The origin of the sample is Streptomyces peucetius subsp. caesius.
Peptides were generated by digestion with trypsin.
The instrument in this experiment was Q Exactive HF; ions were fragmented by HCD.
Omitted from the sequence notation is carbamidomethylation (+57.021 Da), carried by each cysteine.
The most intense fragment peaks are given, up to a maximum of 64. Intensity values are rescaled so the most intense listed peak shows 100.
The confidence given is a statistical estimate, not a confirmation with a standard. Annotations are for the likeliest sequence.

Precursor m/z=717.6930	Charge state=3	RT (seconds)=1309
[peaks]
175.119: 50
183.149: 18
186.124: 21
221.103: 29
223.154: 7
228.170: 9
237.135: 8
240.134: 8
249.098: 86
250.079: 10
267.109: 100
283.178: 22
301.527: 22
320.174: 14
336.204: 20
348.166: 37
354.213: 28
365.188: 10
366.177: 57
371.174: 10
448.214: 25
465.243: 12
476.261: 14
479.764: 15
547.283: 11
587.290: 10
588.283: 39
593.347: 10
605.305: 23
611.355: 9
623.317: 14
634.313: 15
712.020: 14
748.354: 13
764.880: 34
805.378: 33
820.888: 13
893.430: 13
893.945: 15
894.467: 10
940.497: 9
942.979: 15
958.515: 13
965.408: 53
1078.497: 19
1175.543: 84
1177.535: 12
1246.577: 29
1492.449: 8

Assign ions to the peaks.
175.119: y1+
448.214: y4+
547.283: y5+
634.313: y6+
748.354: y7+
805.378: y8+
965.408: y9+
1078.497: y10+
1175.543: y11+
588.283: y11++
1246.577: y12+
764.880: y15++
942.979: y18++
267.109: b2+
366.177: b3+
623.317: b5+
820.888: y16-NH3++
249.098: b2-H2O+
348.166: b3-H2O+
476.261: b4-H2O+
605.305: b5-H2O+
958.515: b9-H2O+
479.764: b9-H2O++
712.020: prec-NH3+++
186.124: GK internal
228.170: VK internal
237.135: HV internal
283.178: PGK internal
354.213: PGKA internal
371.174: PLC internal

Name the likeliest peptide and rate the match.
{"EHVKEPGKAPLCGNSVGTDR": 0.99}

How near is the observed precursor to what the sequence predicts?
The calculated value is m/z 717.6919, and the resulting error is +1.5 ppm.

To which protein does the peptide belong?
Oligoribonuclease (orn, A0ABY6I8E4), residues 91 to 110.